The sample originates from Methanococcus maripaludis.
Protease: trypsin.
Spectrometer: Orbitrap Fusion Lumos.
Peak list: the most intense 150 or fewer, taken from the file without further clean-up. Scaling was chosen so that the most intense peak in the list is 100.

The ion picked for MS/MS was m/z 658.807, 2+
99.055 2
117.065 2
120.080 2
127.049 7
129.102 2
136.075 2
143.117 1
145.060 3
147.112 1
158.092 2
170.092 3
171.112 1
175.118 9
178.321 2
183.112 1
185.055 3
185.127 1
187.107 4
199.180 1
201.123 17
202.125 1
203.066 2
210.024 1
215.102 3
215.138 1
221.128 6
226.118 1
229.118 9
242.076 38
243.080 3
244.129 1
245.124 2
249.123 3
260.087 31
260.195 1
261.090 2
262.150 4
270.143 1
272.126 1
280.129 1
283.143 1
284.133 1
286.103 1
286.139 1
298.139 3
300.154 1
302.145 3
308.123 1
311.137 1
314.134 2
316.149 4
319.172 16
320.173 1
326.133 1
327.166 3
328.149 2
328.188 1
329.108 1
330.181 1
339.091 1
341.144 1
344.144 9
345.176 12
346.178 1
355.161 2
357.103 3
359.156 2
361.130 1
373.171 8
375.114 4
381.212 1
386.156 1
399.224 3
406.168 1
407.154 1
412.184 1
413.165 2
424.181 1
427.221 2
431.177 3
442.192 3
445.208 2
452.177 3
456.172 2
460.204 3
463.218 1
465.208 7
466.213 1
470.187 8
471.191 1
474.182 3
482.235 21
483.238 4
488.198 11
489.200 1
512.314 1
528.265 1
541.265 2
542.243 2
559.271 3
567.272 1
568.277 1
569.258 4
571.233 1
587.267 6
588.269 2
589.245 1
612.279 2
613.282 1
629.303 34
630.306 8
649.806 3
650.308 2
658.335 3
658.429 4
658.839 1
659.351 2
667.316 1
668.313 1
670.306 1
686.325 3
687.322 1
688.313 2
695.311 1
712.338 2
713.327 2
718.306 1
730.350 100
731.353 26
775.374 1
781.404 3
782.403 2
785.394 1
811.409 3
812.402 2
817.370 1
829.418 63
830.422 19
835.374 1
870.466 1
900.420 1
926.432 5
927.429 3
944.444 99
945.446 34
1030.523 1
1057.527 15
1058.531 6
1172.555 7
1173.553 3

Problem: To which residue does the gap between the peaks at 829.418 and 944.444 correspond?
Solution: The peaks are 115.026 apart, matching aspartate (D) with residue mass 115.027.

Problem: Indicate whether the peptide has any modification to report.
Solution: No, nothing to report.

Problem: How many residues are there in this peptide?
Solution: Length: 12 residues.

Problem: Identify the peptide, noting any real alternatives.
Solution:
1. GSDLDVTFYGSR, secure

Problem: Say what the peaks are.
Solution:
| m/z | ion |
|---|---|
| 117.07 | a2 |
| 120.08 | immonium F |
| 127.05 | b2-H2O |
| 136.08 | immonium Y |
| 145.06 | b2 |
| 158.09 | y1-NH3 |
| 175.12 | y1 |
| 183.11 | int VT-H2O |
| 185.06 | int SD-H2O |
| 187.11 | int DV-CO |
| 201.12 | int VT |
| 202.13 | int VT iso1 |
| 203.07 | int SD |
| 215.10 | int DV |
| 221.13 | int TF-CO |
| 229.12 | int DL |
| 242.08 | b3-H2O |
| 243.08 | b3-H2O iso1 |
| 245.12 | y2-NH3 |
| 249.12 | int TF |
| 260.09 | b3 |
| 261.09 | b3 iso1 |
| 262.15 | y2 |
| 283.14 | int FY-CO |
| 298.14 | int SDL-H2O |
| 302.15 | y3-NH3 |
| 308.12 | int YGS |
| 311.14 | int FY |
| 316.15 | int SDL |
| 319.17 | y3 |
| 320.17 | y3 iso1 |
| 328.19 | int LDV |
| 344.14 | int DLD |
| 345.18 | a4 |
| 346.18 | a4 iso1 |
| 355.16 | b4-H2O |
| 373.17 | b4 |
| 412.18 | int TFY |
| 431.18 | int SDLD |
| 460.20 | a5 |
| 463.22 | int DVTF |
| 465.21 | y4-NH3 |
| 466.21 | y4-NH3 iso1 |
| 470.19 | b5-H2O |
| 471.19 | b5-H2O iso1 |
| 482.24 | y4 |
| 483.24 | y4 iso1 |
| 488.20 | b5 |
| 489.20 | b5 iso1 |
| 559.27 | a6 |
| 569.26 | b6-H2O |
| 587.27 | b6 |
| 588.27 | b6 iso1 |
| 612.28 | y5-NH3 |
| 613.28 | y5-NH3 iso1 |
| 629.30 | y5 |
| 630.31 | y5 iso1 |
| 649.81 | precursor-H2O^2+ |
| 650.31 | precursor-H2O^2+ iso1 |
| 670.31 | b7-H2O |
| 688.31 | b7 |
| 712.34 | y6-H2O |
| 713.33 | y6-NH3 |
| 730.35 | y6 |
| 731.35 | y6 iso1 |
| 811.41 | y7-H2O |
| 817.37 | b8-H2O |
| 829.42 | y7 |
| 830.42 | y7 iso1 |
| 835.37 | b8 |
| 926.43 | y8-H2O |
| 927.43 | y8-H2O iso1 |
| 944.44 | y8 |
| 945.45 | y8 iso1 |
| 1057.53 | y9 |
| 1058.53 | y9 iso1 |
| 1172.56 | y10 |
| 1173.55 | y10 iso1 |

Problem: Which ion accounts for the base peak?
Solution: The peak at m/z 730.350 is assigned to y6, which represents the last 6 residues (TFYGSR), charge 1+.